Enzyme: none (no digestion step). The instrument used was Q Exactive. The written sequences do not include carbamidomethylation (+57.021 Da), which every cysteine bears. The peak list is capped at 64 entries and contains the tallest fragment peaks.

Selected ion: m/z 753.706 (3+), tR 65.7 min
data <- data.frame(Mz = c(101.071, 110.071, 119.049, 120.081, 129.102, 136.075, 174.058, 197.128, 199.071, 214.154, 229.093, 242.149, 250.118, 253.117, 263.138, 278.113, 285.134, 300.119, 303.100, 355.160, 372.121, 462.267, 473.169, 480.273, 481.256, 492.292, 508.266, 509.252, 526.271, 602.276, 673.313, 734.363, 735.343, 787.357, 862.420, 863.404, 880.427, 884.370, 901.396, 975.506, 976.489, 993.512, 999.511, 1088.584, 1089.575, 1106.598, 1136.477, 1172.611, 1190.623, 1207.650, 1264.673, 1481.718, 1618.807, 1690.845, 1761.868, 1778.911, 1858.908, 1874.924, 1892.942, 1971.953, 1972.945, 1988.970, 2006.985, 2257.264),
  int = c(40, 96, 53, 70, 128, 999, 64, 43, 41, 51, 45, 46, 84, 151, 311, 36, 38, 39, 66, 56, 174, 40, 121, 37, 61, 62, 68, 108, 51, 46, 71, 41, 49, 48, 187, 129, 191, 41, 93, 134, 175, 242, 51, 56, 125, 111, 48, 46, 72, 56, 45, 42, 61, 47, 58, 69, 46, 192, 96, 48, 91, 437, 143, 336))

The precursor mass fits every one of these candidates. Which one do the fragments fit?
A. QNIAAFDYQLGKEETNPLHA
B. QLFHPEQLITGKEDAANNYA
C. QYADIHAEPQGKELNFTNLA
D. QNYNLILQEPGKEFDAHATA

(B)

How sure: firm
What each peak is:
- y2, 253.117
- b2, 242.149
- b4, 526.271
- b7, 880.427
- b8, 993.512
- b9, 1106.598
- b10, 1207.650
- b11, 1264.673
- b16, 1778.911
- b17, 1892.942
- b18, 2006.985
- y11-NH3, 1136.477
- b4-H2O, 508.266
- b4-NH3, 509.252
- b6-H2O, 734.363
- b6-NH3, 735.343
- b7-H2O, 862.420
- b7-NH3, 863.404
- b8-H2O, 975.506
- b8-NH3, 976.489
- b9-H2O, 1088.584
- b9-NH3, 1089.575
- b10-NH3, 1190.623
- b14-H2O, 1618.807
- b15-NH3, 1690.845
- b16-NH3, 1761.868
- b17-H2O, 1874.924
- b18-H2O, 1988.970
- a1, 101.071
- a2, 214.154
- internal-NN, 229.093
- internal-NY-CO, 250.118
- internal-NY, 278.113
- internal-FH, 285.134
- internal-PEQ, 355.160
- imm H, 110.071
- imm F, 120.081
- imm Y, 136.075